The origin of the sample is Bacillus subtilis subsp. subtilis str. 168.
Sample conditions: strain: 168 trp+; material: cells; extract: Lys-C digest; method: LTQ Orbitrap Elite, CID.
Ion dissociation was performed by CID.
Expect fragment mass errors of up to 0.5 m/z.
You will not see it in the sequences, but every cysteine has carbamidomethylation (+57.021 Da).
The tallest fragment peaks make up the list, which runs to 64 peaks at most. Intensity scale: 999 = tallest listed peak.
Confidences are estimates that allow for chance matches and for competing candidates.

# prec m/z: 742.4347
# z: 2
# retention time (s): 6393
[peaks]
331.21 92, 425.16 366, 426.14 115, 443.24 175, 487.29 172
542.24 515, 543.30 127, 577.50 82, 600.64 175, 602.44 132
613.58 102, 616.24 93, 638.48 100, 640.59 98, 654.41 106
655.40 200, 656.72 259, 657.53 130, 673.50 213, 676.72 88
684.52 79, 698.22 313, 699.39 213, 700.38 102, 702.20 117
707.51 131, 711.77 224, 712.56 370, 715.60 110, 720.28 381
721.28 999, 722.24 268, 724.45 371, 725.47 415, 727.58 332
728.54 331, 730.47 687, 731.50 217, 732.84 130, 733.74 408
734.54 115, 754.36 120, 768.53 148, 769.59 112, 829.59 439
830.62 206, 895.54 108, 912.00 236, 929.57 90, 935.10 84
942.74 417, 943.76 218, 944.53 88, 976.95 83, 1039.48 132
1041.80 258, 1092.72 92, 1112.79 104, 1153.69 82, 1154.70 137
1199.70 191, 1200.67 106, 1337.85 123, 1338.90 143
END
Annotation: 331.21 [y3 +IAK] | 487.29 [y4 +R] | 602.44 [y5 +D] | 673.50 [y6 +A] | 730.47 [y7 +G] | 829.59 [y8 +V] | 942.74 [y9 +I] | 1041.80 [y10 +V] | 1112.79 [y11 +A] | 1199.70 [y12 +S] | 600.64 [y12++] | 443.24 [b4] | 542.24 [b5 +V] | 655.40 [b6 +I] | 754.36 [b7 +V] | 1153.69 [b11] | 1337.85 [b13 +IA] | 425.16 [b4-H2O] | 638.48 [b6-NH3] | 733.74 [precursor-H2O++] | 543.30 [b5 isotope] | 731.50 [y7 isotope] | 830.62 [y8 isotope] | 943.76 [y9 isotope] | 1200.67 [y12 isotope]
Rank 1: [Carbamyl]-QISAVIVGADRIAK (confidence 90%)
Chemical formula: C64H114N20O20
Calculated mass: 1482.8518 Da
Cleavages seen: 11 of 13
Species: Bacillus subtilis
Neutral mass: 1482.855 Da
Order not shown by the fragments: Q1-I2, I12-A13